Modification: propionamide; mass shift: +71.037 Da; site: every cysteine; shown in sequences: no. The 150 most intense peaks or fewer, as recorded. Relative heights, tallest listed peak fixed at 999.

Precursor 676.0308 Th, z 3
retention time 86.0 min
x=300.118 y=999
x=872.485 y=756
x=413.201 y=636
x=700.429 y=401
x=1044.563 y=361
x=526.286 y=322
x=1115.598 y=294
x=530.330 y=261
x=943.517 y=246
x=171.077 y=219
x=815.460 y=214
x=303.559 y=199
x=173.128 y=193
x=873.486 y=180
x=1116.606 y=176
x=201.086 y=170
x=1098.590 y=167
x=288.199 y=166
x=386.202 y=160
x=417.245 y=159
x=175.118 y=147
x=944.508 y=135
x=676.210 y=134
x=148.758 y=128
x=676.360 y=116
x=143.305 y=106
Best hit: [Formyl]-AAELIANSLATAGDGLIELR [90%]
Chemical formula: C87H148N24O31
Calculated mass: 2025.0742 Da
Matched intensity: 86%
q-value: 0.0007
Protein: Prohibitin 1 (PHB1, Q3T165)
Protein's organism: Bos taurus
Neutral mass: 2025.071 Da
Ions assigned:
m/z 175.118: y1 +R
m/z 288.199: y2 +L
m/z 417.245: y3 +E
m/z 530.330: y4 +I
m/z 700.429: y6 +GL
m/z 815.460: y7 +D
m/z 872.485: y8 +G
m/z 943.517: y9 +A
m/z 1044.563: y10 +T
m/z 1115.598: y11 +A
m/z 171.077: b2 +[Formyl]-AA
m/z 300.118: b3 +E
m/z 413.201: b4 +L
m/z 526.286: b5 +I
m/z 1098.590: y11-NH3
m/z 201.086: AE internal
m/z 386.202: IANS internal
m/z 873.486: y8 isotope
m/z 1116.606: y11 isotope

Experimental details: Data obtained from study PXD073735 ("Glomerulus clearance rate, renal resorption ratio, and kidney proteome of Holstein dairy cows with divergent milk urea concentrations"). Sample species: Bos taurus. Sample details: strain: German Holstein; material: kidney cortex and medulla; medium: total mixed ration, 15% crude protein. Digestion was done with trypsin. These spectra were measured on Q Exactive HF.